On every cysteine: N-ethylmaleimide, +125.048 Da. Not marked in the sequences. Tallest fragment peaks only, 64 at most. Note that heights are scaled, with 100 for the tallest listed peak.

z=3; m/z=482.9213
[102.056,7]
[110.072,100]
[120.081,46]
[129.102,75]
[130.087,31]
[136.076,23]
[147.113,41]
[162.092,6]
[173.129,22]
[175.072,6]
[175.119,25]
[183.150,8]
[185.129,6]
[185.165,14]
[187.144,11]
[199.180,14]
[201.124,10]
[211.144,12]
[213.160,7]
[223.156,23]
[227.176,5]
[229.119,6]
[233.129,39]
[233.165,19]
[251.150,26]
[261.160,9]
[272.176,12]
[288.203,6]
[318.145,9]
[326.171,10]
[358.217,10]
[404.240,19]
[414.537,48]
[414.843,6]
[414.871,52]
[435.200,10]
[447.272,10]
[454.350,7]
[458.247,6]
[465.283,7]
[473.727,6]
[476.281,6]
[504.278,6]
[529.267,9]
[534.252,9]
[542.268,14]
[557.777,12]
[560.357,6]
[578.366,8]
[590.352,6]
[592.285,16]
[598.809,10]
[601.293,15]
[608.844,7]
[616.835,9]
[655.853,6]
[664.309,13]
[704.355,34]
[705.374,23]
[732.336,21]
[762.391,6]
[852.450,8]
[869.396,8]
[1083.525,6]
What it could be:
#1 HLITLHCNGSVK, probability 0.99
Monoisotopic mass: 1445.7449 Da | Bonds covered: 10 of 11 | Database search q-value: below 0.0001 | Measured neutral mass: 1445.742 Da
Assignments:
110.07  imm H
129.10  y1-H2O
130.09  y1-NH3
147.11  y1
223.16  a2
251.15  b2
358.22  b6^2+
435.20  y7^2+
447.27  b4-H2O
465.28  b4
504.28  y5
529.27  b8^2+
542.27  y9^2+
557.78  b9^2+
560.36  b5-H2O
578.37  b5
592.29  b10-H2O^2+
598.81  y10^2+
601.29  b10^2+
732.34  y6
869.40  y7
1083.53  y9

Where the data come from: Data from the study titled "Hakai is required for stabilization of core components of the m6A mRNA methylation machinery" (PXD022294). Sample from Drosophila melanogaster. The sample: strain: S2R+; material: cells; genotype: control knockdown (lacZ dsRNA). The proteins were cleaved with trypsin. Setup: Q Exactive Plus, HCD.